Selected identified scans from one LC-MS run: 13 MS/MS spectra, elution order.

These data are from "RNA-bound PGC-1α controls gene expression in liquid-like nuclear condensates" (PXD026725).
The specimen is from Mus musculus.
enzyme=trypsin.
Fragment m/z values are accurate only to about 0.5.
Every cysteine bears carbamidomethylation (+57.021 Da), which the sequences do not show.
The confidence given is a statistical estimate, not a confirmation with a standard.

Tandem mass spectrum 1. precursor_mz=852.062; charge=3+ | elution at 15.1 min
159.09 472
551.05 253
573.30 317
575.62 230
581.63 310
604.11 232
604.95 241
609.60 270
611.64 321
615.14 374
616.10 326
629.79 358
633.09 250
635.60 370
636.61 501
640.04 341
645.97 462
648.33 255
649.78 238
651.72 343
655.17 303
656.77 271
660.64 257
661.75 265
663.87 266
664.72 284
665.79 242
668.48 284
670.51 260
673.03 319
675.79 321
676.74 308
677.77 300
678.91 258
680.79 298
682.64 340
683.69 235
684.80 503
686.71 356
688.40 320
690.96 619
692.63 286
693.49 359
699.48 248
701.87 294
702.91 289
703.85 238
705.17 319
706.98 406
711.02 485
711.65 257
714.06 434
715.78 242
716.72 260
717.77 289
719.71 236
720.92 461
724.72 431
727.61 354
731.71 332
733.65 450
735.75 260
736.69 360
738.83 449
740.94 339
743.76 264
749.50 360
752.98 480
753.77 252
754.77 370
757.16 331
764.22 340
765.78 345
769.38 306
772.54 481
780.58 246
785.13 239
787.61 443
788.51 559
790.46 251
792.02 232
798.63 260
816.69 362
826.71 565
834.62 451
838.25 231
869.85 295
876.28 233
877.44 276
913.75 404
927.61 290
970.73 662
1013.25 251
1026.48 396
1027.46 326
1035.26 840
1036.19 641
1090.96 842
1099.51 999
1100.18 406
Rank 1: SAAQQENSSPSRGSSTKSESGGTSAR
P(correct): 0.90
Modified residues: none; Formula: C97H164N36O45; Calculated monoisotopic mass: 2553.1651 Da; Backbone bonds with an ion: 9 of 25
Marked peaks: 764.22: y8; 656.77: y14 2+; 826.71: y17 2+; 869.85: y18 2+; 913.75: y19 2+; 609.60: y19 3+; 970.73: y20 2+; 1035.26: y21 2+; 159.09: b2; 615.14: b6; 788.51: b16 2+

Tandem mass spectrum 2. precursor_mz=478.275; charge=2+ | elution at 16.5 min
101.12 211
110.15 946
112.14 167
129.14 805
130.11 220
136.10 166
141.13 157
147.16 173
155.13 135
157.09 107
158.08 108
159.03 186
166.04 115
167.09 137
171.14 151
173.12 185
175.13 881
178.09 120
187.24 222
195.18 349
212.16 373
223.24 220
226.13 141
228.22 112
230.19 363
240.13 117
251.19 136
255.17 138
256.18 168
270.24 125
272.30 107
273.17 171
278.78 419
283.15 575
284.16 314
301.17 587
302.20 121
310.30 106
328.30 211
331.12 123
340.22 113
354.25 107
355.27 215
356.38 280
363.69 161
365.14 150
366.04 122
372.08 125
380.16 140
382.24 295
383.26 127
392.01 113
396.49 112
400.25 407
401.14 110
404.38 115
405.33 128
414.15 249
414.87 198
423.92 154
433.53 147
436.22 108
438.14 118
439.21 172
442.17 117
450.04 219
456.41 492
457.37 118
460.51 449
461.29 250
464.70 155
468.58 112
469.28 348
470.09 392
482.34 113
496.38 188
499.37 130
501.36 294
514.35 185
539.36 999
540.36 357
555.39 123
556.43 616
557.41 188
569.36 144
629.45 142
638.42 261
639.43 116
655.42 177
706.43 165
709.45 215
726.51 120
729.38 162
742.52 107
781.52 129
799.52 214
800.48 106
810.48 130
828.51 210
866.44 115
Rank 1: GATAVPQRR
P(correct): 0.99
Modified residues: none; Formula: C39H70N16O12; Calculated monoisotopic mass: 954.5359 Da; Backbone bonds with an ion: 5 of 8
Marked peaks: 175.13: y1; 556.43: y4; 278.78: y4 2+; 655.42: y5; 726.51: y6; 129.14: b2; 230.19: b3; 301.17: b4; 400.25: b5; 781.52: b8; 638.42: y5-NH3; 709.45: y6-NH3; 810.48: y7-NH3; 212.16: b3-H2O; 283.15: b4-H2O; 382.24: b5-H2O; 101.12: a2; 469.28: precursor-H2O 2+; 401.14: b5 13C; 557.41: y4 13C; 639.43: y5-NH3 13C

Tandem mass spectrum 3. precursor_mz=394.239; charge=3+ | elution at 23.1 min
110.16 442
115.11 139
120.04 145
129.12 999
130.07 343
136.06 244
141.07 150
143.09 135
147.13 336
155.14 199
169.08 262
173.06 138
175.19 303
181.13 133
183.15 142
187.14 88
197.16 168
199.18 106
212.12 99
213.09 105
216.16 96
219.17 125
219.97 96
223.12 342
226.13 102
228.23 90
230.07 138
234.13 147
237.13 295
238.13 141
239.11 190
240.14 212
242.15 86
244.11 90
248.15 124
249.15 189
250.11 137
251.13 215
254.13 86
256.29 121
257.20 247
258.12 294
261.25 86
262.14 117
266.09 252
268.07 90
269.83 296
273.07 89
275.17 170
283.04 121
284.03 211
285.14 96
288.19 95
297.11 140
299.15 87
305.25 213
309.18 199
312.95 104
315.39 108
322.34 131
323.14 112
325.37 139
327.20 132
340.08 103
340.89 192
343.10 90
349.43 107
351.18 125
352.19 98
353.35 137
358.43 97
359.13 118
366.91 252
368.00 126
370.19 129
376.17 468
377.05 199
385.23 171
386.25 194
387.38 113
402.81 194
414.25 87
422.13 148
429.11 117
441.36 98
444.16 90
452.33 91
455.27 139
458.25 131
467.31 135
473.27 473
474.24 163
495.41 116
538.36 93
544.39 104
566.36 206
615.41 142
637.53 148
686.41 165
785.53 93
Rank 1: APVKVAAAPTQK
P(correct): 0.99
Modified residues: none; Formula: C53H93N15O15; Calculated monoisotopic mass: 1179.6976 Da; Backbone bonds with an ion: 10 of 11
Marked peaks: 147.13: y1; 275.17: y2; 376.17: y3; 473.27: y4; 544.39: y5; 615.41: y6; 686.41: y7; 785.53: y8; 169.08: b2; 268.07: b3; 495.41: b5; 566.36: b6; 129.12: y1-H2O; 455.27: y4-H2O; 141.07: a2; 240.14: a3; 474.24: y4 13C

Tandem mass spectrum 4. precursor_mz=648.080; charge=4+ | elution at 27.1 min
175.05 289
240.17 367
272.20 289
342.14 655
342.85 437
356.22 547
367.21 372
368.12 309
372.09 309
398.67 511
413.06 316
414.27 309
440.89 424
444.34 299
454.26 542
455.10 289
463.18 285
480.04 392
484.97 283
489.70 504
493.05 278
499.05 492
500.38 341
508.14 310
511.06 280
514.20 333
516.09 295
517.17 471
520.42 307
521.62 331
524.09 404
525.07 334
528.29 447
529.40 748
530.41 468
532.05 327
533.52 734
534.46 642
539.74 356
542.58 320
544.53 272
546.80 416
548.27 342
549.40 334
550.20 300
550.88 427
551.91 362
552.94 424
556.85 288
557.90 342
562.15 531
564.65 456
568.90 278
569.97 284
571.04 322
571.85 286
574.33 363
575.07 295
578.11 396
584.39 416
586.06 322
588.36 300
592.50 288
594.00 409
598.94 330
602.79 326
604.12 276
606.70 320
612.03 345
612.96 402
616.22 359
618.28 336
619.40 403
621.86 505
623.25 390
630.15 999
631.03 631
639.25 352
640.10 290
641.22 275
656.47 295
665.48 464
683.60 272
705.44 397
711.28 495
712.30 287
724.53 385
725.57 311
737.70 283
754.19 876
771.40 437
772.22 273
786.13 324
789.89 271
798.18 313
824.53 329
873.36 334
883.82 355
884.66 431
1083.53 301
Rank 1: SSRENHLTASPGPDQKLNQPGVEK
P(correct): 0.99
Modified residues: none; Formula: C108H177N35O39; Calculated monoisotopic mass: 2588.2943 Da; Backbone bonds with an ion: 11 of 23
Marked peaks: 529.40: y5; 771.40: y7; 884.66: y8; 705.44: y13 2+; 754.19: y14 2+; 883.82: y17 2+; 175.05: b2; 574.33: b5; 711.28: b6; 824.53: b7; 463.18: b8 2+; 1083.53: b10; 619.40: b12 2+; 712.30: b6 13C; 772.22: y7 13C

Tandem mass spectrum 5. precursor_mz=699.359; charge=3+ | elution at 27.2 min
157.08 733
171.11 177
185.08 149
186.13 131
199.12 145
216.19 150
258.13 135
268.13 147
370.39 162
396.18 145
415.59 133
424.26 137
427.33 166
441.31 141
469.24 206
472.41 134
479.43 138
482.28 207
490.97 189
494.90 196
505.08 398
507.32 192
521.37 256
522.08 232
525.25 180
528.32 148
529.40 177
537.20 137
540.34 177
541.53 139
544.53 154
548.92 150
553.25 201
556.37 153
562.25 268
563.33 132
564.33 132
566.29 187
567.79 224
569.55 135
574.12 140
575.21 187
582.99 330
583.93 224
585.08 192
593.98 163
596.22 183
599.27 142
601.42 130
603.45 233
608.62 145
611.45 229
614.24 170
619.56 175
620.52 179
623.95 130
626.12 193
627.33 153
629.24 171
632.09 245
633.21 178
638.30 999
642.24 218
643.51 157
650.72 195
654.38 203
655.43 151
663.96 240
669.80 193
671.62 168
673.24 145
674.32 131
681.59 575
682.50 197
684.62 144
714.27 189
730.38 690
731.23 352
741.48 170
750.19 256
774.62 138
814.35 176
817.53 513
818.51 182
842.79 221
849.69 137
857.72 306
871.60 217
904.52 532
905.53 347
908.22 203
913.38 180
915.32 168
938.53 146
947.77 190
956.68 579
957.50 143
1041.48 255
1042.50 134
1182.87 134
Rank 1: ALPTSKAEGSLHSSPAGPSSSK
P(correct): 0.99
Modified residues: none; Formula: C88H146N26O33; Calculated monoisotopic mass: 2095.0546 Da; Backbone bonds with an ion: 11 of 21
Marked peaks: 505.08: y5; 562.25: y6; 730.38: y8; 817.53: y9; 904.52: y10; 1041.48: y11; 521.37: y11 2+; 714.27: y15 2+; 750.19: y16 2+; 857.72: y18 2+; 908.22: y19 2+; 956.68: y20 2+; 638.30: y20 3+; 185.08: b2; 528.32: b11 2+; 157.08: a2; 563.33: y6 13C; 731.23: y8 13C; 818.51: y9 13C; 905.53: y10 13C; 1042.50: y11 13C

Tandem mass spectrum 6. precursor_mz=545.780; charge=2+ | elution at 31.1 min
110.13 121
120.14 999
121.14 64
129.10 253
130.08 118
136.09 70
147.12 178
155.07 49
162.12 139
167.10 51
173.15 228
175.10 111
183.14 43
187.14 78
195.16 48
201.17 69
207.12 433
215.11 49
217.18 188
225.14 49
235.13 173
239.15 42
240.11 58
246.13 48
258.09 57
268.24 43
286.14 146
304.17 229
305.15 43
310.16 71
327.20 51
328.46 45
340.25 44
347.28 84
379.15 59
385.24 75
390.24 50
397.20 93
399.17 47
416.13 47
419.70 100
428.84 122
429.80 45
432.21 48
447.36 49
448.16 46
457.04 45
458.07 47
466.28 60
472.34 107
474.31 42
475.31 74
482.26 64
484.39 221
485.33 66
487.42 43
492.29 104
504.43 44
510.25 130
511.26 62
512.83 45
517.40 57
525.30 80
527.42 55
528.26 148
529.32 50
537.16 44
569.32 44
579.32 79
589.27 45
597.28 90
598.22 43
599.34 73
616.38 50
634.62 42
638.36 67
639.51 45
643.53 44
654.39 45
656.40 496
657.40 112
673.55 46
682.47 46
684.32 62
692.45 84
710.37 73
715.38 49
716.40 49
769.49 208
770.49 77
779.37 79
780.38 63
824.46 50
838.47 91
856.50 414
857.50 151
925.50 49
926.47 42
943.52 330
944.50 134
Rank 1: FSSLGDHSLK
P(correct): 0.99
Modified residues: none; Formula: C48H75N13O16; Calculated monoisotopic mass: 1089.5455 Da; Backbone bonds with an ion: 8 of 9
Marked peaks: 147.12: y1; 347.28: y3; 484.39: y4; 599.34: y5; 656.40: y6; 769.49: y7; 856.50: y8; 428.84: y8 2+; 943.52: y9; 472.34: y9 2+; 235.13: b2; 492.29: b5; 944.50: b9; 129.10: y1-H2O; 466.28: y4-H2O; 638.36: y6-H2O; 838.47: y8-H2O; 925.50: y9-H2O; 217.18: b2-H2O; 304.17: b3-H2O; 474.31: b5-H2O; 589.27: b6-H2O; 207.12: a2; 579.32: a6; 110.13: immonium H; 485.33: y4 13C; 657.40: y6 13C; 770.49: y7 13C; 857.50: y8 13C

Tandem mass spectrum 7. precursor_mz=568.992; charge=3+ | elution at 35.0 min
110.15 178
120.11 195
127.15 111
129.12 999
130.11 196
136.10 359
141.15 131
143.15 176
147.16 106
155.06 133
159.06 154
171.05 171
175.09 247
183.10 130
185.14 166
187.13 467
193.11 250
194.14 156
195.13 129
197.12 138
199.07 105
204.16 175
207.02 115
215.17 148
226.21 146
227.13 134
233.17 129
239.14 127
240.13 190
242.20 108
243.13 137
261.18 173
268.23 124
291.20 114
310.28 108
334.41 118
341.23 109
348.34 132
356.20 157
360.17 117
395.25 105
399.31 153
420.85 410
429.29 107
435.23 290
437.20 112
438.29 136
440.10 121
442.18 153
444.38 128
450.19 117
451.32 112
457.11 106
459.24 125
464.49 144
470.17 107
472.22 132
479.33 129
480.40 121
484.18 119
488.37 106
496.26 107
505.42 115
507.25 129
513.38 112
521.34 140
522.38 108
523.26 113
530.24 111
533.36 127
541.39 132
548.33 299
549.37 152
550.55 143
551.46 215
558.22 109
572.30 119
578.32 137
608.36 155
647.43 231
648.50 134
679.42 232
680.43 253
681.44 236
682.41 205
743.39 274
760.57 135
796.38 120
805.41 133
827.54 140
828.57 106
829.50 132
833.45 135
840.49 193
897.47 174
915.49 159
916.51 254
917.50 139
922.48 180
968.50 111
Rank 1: QKAQKTPYIVLSGSGK
P(correct): 0.99
Modified residues: none; Formula: C76H129N21O23; Calculated monoisotopic mass: 1703.9570 Da; Backbone bonds with an ion: 8 of 15
Marked peaks: 147.16: y1; 204.16: y2; 291.20: y3; 348.34: y4; 435.23: y5; 548.33: y6; 647.43: y7; 760.57: y8; 679.42: b12 2+; 187.13: y2-NH3; 129.12: b2 2+ or y1-H2O; 136.10: immonium Y

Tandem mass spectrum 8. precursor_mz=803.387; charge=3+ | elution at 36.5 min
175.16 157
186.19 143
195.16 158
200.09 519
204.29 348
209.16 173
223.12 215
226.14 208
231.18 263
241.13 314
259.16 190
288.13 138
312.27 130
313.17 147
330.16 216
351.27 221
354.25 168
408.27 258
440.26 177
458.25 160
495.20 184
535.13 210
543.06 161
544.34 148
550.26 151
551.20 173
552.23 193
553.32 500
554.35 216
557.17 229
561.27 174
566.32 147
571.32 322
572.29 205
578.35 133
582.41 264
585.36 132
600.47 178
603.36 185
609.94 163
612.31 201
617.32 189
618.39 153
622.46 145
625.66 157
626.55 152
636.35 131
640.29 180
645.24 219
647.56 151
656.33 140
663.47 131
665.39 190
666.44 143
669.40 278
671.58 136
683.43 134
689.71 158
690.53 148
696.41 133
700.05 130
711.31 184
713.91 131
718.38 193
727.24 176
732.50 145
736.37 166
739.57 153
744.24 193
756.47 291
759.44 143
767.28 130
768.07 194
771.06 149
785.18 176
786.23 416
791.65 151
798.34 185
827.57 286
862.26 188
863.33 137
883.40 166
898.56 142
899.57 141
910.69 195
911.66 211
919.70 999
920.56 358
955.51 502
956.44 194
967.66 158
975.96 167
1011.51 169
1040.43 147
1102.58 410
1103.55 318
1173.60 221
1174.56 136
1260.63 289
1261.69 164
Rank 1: EEAKLPQQSHSAFGAASSSSGFGK
P(correct): 0.99
Modified residues: none; Formula: C103H158N30O37; Calculated monoisotopic mass: 2407.1404 Da; Backbone bonds with an ion: 16 of 23
Marked peaks: 204.29: y2; 351.27: y3; 408.27: y4; 582.41: y6; 669.40: y7; 898.56: y10; 955.51: y11; 1102.58: y12; 1173.60: y13; 1260.63: y14; 919.70: y19 2+; 975.96: y20 2+; 259.16: b2; 330.16: b3; 458.25: b4; 571.32: b5; 1011.51: b9; 791.65: b15 2+; 186.19: y2-H2O; 241.13: b2-H2O; 440.26: b4-H2O; 553.32: b5-H2O; 231.18: a2; 956.44: y11 13C; 1103.55: y12 13C; 1174.56: y13 13C; 1261.69: y14 13C

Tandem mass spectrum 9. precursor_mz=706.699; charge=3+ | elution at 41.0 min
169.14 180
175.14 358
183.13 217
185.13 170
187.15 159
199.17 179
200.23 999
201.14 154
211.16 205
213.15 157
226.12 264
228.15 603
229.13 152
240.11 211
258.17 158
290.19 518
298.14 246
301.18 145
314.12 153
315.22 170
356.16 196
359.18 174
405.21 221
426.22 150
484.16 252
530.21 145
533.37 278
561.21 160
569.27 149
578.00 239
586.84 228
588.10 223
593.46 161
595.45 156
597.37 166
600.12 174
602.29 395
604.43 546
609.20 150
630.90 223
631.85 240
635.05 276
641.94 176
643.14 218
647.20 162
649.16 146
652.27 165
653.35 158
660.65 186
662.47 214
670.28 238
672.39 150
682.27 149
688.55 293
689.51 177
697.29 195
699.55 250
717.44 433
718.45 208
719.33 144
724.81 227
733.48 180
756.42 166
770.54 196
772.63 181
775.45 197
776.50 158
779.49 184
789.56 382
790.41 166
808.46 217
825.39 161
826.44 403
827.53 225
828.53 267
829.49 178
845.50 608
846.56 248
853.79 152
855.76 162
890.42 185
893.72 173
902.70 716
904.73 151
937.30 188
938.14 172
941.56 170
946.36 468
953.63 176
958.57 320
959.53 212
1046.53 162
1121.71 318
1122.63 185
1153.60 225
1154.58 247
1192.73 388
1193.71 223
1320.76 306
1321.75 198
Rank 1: NLSPEEKQAYIQLAKDDR
P(correct): 0.99
Modified residues: none; Formula: C91H148N26O32; Calculated monoisotopic mass: 2117.0753 Da; Backbone bonds with an ion: 15 of 17
Marked peaks: 175.14: y1; 290.19: y2; 405.21: y3; 533.37: y4; 604.43: y5; 717.44: y6; 845.50: y7; 958.57: y8; 1121.71: y9; 1192.73: y10; 1320.76: y11; 789.56: y13 2+; 902.70: y15 2+; 602.29: y15 3+; 946.36: y16 2+; 228.15: b2; 315.22: b3; 670.28: b6; 941.56: y8-NH3; 211.16: b2-NH3; 298.14: b3-NH3; 200.23: a2; 718.45: y6 13C; 846.56: y7 13C; 959.53: y8 13C; 1122.63: y9 13C; 1193.71: y10 13C; 1321.75: y11 13C

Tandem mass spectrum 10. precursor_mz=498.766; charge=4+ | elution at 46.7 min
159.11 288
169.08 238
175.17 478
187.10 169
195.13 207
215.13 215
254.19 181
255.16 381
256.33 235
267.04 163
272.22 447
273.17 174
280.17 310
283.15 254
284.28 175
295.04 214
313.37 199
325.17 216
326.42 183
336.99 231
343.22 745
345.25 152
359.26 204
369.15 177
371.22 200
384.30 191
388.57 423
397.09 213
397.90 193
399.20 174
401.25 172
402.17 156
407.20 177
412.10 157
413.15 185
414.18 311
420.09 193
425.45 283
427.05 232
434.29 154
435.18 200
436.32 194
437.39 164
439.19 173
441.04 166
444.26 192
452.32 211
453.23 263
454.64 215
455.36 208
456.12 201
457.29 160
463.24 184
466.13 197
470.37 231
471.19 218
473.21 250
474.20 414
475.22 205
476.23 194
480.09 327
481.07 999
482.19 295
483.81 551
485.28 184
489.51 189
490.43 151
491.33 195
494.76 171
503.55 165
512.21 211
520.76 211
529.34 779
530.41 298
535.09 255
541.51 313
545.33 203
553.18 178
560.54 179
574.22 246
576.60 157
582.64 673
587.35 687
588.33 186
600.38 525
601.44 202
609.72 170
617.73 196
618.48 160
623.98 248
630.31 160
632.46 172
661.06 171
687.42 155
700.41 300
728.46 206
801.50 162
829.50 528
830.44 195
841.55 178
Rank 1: DSRDLLEHGKLQAWAPR
P(correct): 0.99
Modified residues: none; Formula: C87H138N28O26; Calculated monoisotopic mass: 1991.0337 Da; Backbone bonds with an ion: 14 of 16
Marked peaks: 175.17: y1; 272.22: y2; 343.22: y3; 529.34: y4; 600.38: y5; 728.46: y6; 841.55: y7; 485.28: y8 2+; 582.64: y10 2+; 388.57: y10 3+; 359.26: b3; 474.20: b4; 587.35: b5; 700.41: b6; 829.50: b7; 483.81: b8 2+; 254.19: y2-H2O; 159.11: immonium W; 530.41: y4 13C; 588.33: b5 13C; 601.44: y5 13C; 830.44: b7 13C

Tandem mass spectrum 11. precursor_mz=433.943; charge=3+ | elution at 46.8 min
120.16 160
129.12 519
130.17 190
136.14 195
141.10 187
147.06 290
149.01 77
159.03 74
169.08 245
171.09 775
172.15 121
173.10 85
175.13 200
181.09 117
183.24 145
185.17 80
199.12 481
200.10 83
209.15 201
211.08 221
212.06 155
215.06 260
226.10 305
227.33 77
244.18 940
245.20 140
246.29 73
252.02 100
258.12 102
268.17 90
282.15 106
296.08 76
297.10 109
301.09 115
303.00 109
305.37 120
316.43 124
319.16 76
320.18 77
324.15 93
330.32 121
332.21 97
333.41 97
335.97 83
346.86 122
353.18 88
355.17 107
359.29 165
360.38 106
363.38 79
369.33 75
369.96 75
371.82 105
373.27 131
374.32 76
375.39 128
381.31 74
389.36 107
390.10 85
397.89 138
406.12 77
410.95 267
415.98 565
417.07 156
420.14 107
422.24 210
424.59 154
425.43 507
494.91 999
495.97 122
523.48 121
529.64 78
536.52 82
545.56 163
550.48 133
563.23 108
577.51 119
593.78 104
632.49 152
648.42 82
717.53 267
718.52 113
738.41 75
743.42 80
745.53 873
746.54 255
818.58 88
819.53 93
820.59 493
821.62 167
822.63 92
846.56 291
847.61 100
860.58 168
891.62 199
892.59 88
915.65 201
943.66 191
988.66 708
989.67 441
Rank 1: IPTPAPRPLLPK
P(correct): 0.99
Modified residues: none; Formula: C62H106N16O14; Calculated monoisotopic mass: 1298.8074 Da; Backbone bonds with an ion: 8 of 11
Marked peaks: 147.06: y1; 244.18: y2; 820.59: y7; 410.95: y7 2+; 891.62: y8; 988.66: y9; 494.91: y9 2+; 545.56: y10 2+; 211.08: b2; 415.98: b8 2+; 943.66: b9; 577.51: b11 2+; 129.12: y1-H2O; 226.10: y2-H2O; 381.31: a4; 821.62: y7 13C; 892.59: y8 13C; 989.67: y9 13C

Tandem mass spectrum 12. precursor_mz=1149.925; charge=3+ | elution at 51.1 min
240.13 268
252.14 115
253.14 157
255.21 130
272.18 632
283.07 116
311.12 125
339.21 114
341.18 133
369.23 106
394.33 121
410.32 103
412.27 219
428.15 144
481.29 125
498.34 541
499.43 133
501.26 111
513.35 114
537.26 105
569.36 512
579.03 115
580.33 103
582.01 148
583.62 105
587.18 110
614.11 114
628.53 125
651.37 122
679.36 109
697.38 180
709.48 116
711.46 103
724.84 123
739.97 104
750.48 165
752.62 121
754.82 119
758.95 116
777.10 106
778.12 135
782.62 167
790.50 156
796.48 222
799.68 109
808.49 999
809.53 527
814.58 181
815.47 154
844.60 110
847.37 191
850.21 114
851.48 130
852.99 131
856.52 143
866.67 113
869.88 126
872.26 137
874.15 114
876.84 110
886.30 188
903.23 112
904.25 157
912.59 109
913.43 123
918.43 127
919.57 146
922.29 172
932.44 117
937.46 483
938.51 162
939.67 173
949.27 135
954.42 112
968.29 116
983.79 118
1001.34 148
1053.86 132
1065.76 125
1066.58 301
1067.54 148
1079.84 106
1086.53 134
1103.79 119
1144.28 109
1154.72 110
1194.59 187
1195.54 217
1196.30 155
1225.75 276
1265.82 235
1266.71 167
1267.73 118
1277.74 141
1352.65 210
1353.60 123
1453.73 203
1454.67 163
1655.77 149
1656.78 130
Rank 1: EKAVTIATPATAAPAAVSAATTTSAQEEPAAAPEPR
P(correct): 0.99
Modified residues: none; Formula: C147H243N41O54; Calculated monoisotopic mass: 3446.7529 Da; Backbone bonds with an ion: 16 of 35
Marked peaks: 272.18: y2; 498.34: y4; 569.36: y5; 711.46: y7; 808.49: y8; 937.46: y9; 1066.58: y10; 1194.59: y11; 1352.65: y13; 1453.73: y14; 778.12: y15 2+; 1655.77: y16; 814.58: b8; 1154.72: b12; 1225.75: b13; 782.62: b17 2+; 255.21: y2-NH3; 481.29: y4-NH3; 790.50: y8-H2O; 410.32: b4-H2O; 796.48: b8-H2O; 1144.28: precursor-H2O 3+; 499.43: y4 13C; 809.53: y8 13C; 938.51: y9 13C; 1067.54: y10 13C; 1353.60: y13 13C; 1454.67: y14 13C; 1656.78: y16 13C

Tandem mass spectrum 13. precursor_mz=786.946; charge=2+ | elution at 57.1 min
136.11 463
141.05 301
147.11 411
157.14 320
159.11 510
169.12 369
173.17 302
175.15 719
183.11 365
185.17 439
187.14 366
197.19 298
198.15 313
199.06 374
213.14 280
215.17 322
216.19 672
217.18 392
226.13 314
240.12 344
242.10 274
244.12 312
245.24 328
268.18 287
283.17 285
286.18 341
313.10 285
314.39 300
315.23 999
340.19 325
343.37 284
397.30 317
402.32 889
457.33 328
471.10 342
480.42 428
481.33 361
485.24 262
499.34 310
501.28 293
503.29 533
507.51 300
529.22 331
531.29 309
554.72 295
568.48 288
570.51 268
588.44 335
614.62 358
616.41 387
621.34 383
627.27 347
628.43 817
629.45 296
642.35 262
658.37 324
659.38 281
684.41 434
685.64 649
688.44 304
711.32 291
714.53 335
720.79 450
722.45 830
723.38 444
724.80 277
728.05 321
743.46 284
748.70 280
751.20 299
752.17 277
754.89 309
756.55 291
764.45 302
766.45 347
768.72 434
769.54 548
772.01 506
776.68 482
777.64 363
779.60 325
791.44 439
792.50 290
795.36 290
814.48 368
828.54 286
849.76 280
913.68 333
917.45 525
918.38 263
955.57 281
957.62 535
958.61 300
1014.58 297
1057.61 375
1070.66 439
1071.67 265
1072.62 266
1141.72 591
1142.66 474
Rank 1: DTSKAIETLLVSPAK
P(correct): 0.99
Modified residues: none; Formula: C69H121N17O24; Calculated monoisotopic mass: 1571.8770 Da; Backbone bonds with an ion: 8 of 14
Marked peaks: 147.11: y1; 315.23: y3; 402.32: y4; 501.28: y5; 828.54: y8; 957.62: y9; 1070.66: y10; 1141.72: y11; 503.29: b5; 616.41: b6; 1072.62: b10; 199.06: b2-H2O; 286.18: b3-H2O; 485.24: b5-H2O; 958.61: y9 13C; 1071.67: y10 13C; 1142.66: y11 13C